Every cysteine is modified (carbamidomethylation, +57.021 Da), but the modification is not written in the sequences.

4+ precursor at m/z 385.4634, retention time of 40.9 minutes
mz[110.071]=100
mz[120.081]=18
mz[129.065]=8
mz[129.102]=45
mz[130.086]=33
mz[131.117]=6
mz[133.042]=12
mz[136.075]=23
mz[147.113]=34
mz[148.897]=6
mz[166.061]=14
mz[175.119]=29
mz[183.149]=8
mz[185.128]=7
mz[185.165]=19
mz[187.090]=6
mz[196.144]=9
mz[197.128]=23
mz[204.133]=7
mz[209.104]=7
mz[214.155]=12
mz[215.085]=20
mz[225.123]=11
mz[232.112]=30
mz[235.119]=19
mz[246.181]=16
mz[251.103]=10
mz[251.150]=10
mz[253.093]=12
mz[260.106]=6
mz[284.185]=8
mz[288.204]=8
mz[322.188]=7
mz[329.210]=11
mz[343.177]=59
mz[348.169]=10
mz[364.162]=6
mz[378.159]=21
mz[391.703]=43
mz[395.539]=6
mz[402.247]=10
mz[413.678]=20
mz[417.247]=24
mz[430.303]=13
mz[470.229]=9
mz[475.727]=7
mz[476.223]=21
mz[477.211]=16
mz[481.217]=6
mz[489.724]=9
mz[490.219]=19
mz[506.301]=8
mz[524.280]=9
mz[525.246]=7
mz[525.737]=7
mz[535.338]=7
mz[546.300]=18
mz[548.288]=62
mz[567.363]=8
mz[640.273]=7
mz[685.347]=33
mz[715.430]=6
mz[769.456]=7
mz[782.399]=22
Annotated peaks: 110.071 = imm(H), 129.102 = y1-18, 130.086 = y1-17, 136.075 = imm(Y), 147.113 = y1, 214.155 = a2, 225.123 = b2-17, 246.181 = y2, 284.185 = y5^2, 322.188 = internal HAL, 395.539 = y10^3, 430.303 = y4, 524.280 = y9^2, 567.363 = y5, 769.456 = y7
Peptide call: LQIHDYTTHALVK
Certainty: very strong, 99%
Modified residues: none | Formula: C70H111N19O20 | Calculated monoisotopic mass: 1537.8253 Da | Share of listed intensity explained: 30% | Backbone bonds with an ion: 7 of 12 | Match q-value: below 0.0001 | Observed mass: 1537.824 Da

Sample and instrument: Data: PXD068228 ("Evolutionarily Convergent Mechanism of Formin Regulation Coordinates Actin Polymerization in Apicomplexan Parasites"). The origin of the sample is Toxoplasma gondii ME49. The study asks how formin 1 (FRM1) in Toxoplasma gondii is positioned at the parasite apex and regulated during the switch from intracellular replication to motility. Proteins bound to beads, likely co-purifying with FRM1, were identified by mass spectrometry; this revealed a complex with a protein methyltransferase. Conditions of this sample: strain: ME49; extract: in-gel tryptic digest. The digest was prepared with trypsin. MS/MS acquired on Orbitrap Eclipse.